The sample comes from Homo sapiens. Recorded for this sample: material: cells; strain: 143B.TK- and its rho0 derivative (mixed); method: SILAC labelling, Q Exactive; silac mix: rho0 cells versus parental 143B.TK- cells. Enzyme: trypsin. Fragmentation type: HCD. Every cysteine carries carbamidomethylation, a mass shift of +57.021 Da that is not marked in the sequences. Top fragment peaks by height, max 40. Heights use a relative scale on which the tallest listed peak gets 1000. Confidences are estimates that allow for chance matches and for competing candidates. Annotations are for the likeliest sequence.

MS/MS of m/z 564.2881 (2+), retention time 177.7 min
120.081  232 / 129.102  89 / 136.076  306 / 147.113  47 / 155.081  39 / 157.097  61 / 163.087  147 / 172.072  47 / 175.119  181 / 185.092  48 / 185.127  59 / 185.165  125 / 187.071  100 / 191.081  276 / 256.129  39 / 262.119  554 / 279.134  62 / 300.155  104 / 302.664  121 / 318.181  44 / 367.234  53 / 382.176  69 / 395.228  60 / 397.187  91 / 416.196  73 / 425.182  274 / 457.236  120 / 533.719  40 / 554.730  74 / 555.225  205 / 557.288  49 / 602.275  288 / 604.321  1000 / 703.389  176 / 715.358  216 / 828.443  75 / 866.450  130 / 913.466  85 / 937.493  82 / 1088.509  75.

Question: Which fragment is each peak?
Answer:
120.08 → immonium F
136.08 → immonium Y
163.09 → a1
175.12 → y1
191.08 → b1
262.12 → b2
302.66 → y6++
397.19 → a3
425.18 → b3
604.32 → y6
703.39 → y7
866.45 → y8
937.49 → y9

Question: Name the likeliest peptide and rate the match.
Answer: (carb)-FAYVPFGAGR
Match probability: 0.95
Other possibilities: none in contention